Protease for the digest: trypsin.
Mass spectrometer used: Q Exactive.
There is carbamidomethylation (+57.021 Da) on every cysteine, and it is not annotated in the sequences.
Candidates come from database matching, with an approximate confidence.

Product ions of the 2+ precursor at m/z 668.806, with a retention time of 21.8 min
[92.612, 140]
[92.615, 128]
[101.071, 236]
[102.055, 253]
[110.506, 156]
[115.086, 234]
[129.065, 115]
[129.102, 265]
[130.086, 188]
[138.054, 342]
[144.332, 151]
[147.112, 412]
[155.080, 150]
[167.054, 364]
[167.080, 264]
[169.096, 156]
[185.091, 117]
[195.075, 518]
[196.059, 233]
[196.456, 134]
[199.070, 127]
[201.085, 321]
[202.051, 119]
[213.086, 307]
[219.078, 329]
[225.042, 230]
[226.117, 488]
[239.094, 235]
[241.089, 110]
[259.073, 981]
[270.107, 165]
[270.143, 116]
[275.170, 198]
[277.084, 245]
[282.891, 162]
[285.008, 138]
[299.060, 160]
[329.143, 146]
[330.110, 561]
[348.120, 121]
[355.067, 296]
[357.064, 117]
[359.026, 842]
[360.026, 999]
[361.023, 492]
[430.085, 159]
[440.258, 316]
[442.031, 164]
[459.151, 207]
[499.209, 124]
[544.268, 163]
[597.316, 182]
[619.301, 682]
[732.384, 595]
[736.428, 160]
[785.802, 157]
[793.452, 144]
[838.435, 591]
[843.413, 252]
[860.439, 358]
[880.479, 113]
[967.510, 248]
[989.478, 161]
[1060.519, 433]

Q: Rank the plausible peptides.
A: EM[+15.9949]AEQLSQEGAK, probability 99%

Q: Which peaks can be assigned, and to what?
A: {"101.071": "Imm-Q", "102.055": "a1", "129.102": "y1-H2O", "130.086": "y1-NH3", "147.112": "y1", "213.086": "b2-CH4SO", "259.073": "b2-H2O", "275.170": "y3", "277.084": "b2", "329.143": "int(AEQ)", "330.110": "b3-H2O", "348.120": "b3", "459.151": "b4-H2O", "619.301": "y6", "732.384": "y7", "843.413": "y8-NH3", "860.439": "y8", "989.478": "y9", "1060.519": "y10"}
Further peaks fit a co-eluting peptide: AAPQSSGPPPAAGVK (2+), giving y8 736.428, y9 793.452, y10 880.479, y11 967.510